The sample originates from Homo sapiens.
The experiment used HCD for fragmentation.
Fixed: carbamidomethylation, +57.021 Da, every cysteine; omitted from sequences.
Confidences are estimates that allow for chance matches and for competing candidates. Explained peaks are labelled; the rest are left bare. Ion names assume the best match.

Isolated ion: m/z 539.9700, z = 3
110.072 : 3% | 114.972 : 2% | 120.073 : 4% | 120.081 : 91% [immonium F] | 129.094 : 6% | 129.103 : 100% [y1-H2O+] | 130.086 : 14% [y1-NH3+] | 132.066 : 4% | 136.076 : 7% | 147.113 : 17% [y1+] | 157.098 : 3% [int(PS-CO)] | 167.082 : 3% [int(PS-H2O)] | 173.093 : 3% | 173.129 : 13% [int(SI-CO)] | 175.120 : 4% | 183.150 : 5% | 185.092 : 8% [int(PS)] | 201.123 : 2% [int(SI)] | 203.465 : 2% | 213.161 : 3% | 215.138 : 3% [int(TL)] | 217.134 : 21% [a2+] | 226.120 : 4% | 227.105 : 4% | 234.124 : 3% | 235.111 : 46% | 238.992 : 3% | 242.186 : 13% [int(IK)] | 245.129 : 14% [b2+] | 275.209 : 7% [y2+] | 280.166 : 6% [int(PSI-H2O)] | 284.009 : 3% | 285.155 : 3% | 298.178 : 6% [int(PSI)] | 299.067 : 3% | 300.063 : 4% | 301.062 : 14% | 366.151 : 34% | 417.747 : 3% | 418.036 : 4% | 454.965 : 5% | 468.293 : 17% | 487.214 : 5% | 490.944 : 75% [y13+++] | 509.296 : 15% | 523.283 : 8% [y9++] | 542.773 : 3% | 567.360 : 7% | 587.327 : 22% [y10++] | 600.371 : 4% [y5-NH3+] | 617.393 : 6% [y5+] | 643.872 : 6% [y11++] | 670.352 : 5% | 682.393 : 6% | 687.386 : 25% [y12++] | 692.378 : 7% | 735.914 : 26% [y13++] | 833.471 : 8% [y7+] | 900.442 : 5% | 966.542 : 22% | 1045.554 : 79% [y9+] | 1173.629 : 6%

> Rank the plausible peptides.
FPSIKPDTDQTLKK (confidence 0.99)